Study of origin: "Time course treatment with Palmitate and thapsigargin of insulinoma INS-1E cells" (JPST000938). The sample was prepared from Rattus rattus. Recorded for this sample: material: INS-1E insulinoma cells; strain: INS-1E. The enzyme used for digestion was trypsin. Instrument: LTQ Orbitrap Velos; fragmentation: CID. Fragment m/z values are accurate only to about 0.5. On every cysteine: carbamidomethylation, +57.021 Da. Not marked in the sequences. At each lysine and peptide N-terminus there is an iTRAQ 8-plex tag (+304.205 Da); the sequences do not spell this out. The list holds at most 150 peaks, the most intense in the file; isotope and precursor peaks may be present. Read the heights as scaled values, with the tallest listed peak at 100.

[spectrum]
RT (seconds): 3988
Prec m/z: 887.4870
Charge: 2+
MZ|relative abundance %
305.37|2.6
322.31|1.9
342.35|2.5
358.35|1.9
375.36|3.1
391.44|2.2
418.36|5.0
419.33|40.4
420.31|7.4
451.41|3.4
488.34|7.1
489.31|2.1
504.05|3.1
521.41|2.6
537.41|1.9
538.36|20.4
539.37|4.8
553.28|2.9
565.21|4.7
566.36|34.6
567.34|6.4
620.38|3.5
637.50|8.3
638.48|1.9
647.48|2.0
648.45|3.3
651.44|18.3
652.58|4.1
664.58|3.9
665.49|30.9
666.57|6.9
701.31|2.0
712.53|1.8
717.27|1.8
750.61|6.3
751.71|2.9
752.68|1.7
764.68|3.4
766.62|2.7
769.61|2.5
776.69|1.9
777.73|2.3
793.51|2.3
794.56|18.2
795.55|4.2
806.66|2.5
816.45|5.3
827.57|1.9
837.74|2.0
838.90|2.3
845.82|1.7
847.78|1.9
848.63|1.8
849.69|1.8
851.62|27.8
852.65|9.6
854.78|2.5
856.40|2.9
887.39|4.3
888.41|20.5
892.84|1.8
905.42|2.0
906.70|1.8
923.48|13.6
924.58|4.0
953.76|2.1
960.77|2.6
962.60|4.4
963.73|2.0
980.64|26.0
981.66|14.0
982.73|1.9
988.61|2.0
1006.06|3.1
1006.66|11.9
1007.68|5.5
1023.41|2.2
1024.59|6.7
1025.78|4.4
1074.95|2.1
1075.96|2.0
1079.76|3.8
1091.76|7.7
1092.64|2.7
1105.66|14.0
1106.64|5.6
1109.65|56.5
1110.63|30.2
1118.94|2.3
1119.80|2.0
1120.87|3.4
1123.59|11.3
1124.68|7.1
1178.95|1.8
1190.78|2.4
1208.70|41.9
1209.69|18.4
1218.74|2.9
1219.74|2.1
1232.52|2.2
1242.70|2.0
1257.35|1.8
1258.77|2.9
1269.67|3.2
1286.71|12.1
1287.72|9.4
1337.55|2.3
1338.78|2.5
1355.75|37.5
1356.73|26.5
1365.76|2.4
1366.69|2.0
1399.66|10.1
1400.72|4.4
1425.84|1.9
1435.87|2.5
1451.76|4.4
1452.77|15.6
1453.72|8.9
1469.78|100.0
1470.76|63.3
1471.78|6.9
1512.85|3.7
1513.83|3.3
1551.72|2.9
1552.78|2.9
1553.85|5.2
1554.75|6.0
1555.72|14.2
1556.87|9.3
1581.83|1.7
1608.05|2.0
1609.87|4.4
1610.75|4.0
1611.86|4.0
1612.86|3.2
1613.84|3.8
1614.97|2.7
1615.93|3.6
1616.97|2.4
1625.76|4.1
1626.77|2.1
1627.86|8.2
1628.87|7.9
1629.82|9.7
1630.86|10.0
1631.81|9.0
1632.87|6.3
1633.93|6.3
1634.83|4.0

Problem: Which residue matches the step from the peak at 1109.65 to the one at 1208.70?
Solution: A difference of 99.05 is observed; it matches valine (V), residue mass 99.07.

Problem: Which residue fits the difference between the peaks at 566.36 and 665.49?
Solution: They sit 99.13 apart, and that matches valine (V) (residue mass 99.07).

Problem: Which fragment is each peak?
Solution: 375.36 -> y3+ +LSR | 488.34 -> y4+ +L | 651.44 -> y5+ +Y | 750.61 -> y6+ +V | 851.62 -> y7+ +T | 980.64 -> y8+ +E | 1109.65 -> y9+ +E | 1208.70 -> y10+ +V | 1355.75 -> y11+ +F | 419.33 -> b1+ +N | 566.36 -> b2+ +F | 665.49 -> b3+ +V | 794.56 -> b4+ +E | 923.48 -> b5+ +E | 1024.59 -> b6+ +T | 1123.59 -> b7+ +V | 1286.71 -> b8+ +Y | 1399.66 -> b9+ +L | 1512.85 -> b10+ +L | 962.60 -> y8-H2O+ | 1190.78 -> y10-H2O+ | 1338.78 -> y11-NH3+ | 647.48 -> b3-H2O+ | 648.45 -> b3-NH3+ | 1006.66 -> b6-H2O+ | 1105.66 -> b7-H2O+ | 1269.67 -> b8-NH3+ | 538.36 -> a2+ | 637.50 -> a3+ | 420.31 -> b1+ M+1 | 489.31 -> y4+ M+1 | 567.34 -> b2+ M+1 | 652.58 -> y5+ M+1 | 666.57 -> b3+ M+1 | 751.71 -> y6+ M+1 | 795.55 -> b4+ M+1 | 852.65 -> y7+ M+1 | 924.58 -> b5+ M+1 | 963.73 -> y8-H2O+ M+1 | 981.66 -> y8+ M+1 | 1025.78 -> b6+ M+1 | 1110.63 -> y9+ M+1 | 1124.68 -> b7+ M+1 | 1209.69 -> y10+ M+1 | 1287.72 -> b8+ M+1 | 1356.73 -> y11+ M+1 | 1400.72 -> b9+ M+1 | 1513.83 -> b10+ M+1

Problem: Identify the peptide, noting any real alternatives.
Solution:
1) NFVEETVYLLSR | 99%

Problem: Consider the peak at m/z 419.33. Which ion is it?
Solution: The peak at m/z 419.33 is b1+: the first residue (N), charge 1+.

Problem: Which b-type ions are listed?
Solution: b1, b2, b3, b4, b5, b6, b7, b8, b9 and b10.

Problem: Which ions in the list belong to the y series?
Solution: y3, y4, y5, y6, y7, y8, y9, y10 and y11.